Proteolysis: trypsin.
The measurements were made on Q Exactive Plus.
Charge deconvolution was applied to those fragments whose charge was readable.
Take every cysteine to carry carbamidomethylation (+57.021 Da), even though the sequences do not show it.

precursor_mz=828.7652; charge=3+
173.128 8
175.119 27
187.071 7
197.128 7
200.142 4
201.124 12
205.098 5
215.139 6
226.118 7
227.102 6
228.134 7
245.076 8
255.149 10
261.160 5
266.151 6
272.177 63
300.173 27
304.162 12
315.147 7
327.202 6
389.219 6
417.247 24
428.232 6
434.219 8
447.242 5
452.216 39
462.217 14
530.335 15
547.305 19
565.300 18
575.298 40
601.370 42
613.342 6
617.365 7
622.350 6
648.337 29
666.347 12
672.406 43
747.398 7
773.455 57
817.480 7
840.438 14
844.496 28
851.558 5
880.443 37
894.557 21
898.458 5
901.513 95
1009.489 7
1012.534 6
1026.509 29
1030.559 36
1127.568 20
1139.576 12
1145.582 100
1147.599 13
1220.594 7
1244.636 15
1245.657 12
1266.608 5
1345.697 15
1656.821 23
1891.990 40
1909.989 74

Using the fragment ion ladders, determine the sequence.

The precursor sits at m/z 828.7652 with charge 3+, so the neutral mass is 2483.274 Da.

Starting from water plus a proton (19.018), the y series reads from the C-terminus:
y1 175.119: +156.101 = R
y2 304.162: +129.043 = E
y3 417.247: +113.085 = L/I
y4 530.335: +113.088 = L/I
y5 601.370: +71.035 = A
y6 672.406: +71.036 = A
y7 773.455: +101.049 = T
y8 844.496: +71.041 = A
y9 901.513: +57.017 = G
y10 1030.559: +129.046 = E
y11 1145.582: +115.023 = D
y12 1244.636: +99.054 = V
y13 1345.697: +101.061 = T
y? 1909.989: +564.292 = an unresolved gap
Last y -> MH+ (whole peptide): 574.29 = an unresolved gap

Beginning at a proton (1.007), read the b ions from the N-terminus:
b2 300.173: +299.166 = a gap consistent with L/I + W
b3 447.242: +147.069 = F
b? 575.298: +128.056 = a gap consistent with Q, or A + G
b? 840.438: +265.140 = a gap consistent with H + K
b? 1026.509: +186.071 = a gap consistent with W, or A + D, or E + G
b? 1139.576: +113.067 = L/I

These steps get as far as (299.166 Da)F(128.056 Da)(265.140 Da)(186.071 Da)LTVDEGATAALLER, leaving the gaps open. Read L as L or I.

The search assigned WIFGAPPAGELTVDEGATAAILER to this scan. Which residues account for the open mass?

Gap 299.166 -> WI (299.163)
Gap 128.056 -> GA (128.059)
Gap 265.140 -> PPA (265.143)
Gap 186.071 -> GE (186.064)
Its calculated mass is 2483.270 Da, and the precursor gives 2483.274.

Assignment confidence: confident
Annotation:
mz,ion
175.119,y1
304.162,y2
417.247,y3
530.335,y4
601.370,y5
672.406,y6
773.455,y7
844.496,y8
901.513,y9
1030.559,y10
1145.582,y11
1244.636,y12
1345.697,y13
1909.989,y19
300.173,b2
447.242,b3
575.298,b5
840.438,b8
1026.509,b10
1139.576,b11
1012.534,y10-H2O
1127.568,y11-H2O
898.458,y18-NH3++
1891.990,y19-H2O
272.177,a2
547.305,a5
173.128,int(TV-CO)
187.071,int(GE)
197.128,int(LT-H2O)
201.124,int(TV)
205.098,int(FG)
215.139,int(LT)
226.118,int(GAP)
245.076,int(DE)
261.160,int(IF)
266.151,int(APP)
389.219,int(IFGA)
452.216,int(PPAGE)
565.300,int(PPAGEL)